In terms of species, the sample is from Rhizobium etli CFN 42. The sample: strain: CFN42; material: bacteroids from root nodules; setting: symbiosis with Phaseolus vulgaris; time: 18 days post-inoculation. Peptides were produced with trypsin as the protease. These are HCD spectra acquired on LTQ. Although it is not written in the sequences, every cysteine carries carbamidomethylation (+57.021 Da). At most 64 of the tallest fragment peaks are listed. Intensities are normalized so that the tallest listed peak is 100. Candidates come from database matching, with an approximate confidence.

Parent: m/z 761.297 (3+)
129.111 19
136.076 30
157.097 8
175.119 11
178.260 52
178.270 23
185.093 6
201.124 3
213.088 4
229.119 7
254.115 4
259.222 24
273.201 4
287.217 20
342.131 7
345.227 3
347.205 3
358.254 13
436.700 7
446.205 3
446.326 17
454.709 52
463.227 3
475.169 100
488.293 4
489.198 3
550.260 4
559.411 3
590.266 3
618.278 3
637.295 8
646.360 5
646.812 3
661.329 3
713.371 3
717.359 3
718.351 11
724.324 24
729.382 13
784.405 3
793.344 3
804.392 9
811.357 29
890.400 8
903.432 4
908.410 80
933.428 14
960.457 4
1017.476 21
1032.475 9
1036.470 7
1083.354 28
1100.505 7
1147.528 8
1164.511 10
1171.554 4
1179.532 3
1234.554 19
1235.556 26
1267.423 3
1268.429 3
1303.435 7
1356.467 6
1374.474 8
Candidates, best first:
#1 GSSGGGN[Deamidated]DYGDDYGAPSSSSSSNR (likely, 75%)
Precursor neutral mass: 2280.869 Da
Fragment annotation: 175.119 (y1) | 463.227 (y4) | 550.260 (y5) | 637.295 (y6) | 724.324 (y7) | 811.357 (y8) | 908.410 (y9) | 454.709 (y9^2) | 1036.470 (y11) | 1083.354 (b12) | 1303.435 (b14) | 1374.474 (b15) | 446.205 (y4-NH3) | 793.344 (y8-H2O) | 890.400 (y9-H2O) | 1356.467 (b15-H2O) | 136.076 (imm. Y)